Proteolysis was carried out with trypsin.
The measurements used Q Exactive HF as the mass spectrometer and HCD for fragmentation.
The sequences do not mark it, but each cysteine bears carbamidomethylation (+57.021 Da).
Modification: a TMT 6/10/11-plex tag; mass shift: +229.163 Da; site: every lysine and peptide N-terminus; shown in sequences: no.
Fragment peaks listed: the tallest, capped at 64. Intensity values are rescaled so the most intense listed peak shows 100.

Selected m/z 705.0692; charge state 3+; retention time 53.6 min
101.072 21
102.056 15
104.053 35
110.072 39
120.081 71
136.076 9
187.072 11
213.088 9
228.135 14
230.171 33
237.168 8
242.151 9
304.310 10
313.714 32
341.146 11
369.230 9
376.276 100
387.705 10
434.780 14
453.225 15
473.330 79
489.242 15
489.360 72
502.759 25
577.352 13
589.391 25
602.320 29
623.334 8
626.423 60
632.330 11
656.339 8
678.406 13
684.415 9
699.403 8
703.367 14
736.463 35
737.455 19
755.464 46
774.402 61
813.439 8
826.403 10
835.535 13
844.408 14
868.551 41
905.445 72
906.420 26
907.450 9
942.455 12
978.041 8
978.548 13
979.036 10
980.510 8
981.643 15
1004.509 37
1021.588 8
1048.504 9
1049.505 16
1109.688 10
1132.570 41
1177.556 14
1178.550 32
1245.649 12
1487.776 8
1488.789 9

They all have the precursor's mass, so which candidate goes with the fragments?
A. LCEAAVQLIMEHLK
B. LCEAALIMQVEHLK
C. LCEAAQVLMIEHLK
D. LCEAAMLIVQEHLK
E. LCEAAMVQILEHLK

E. Ion types: b and y; matched: 9 for A, 9 for B, 12 for C, 10 for D and 17 for E.

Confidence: very strong
Ion assignments: 101.072 [Imm-Q], 102.056 [Imm-E], 104.053 [Imm-M], 110.072 [Imm-H], 228.135 [int(VQ)], 230.171 [intact tag], 242.151 [int(QI)], 313.714 [y3^2], 369.230 [y4-H2O^2], 376.276 [y1], 434.780 [y5^2], 489.360 [y2], 626.423 [y3], 632.330 [b3], 699.403 [precursor-NH3^3], 703.367 [b4], 737.455 [y4-H2O], 755.464 [y4], 774.402 [b5], 868.551 [y5], 905.445 [b6], 981.643 [y6], 1004.509 [b7], 1109.688 [y7], 1132.570 [b8], 1245.649 [b9], 1487.776 [b11], 1488.789 [b11 iso1]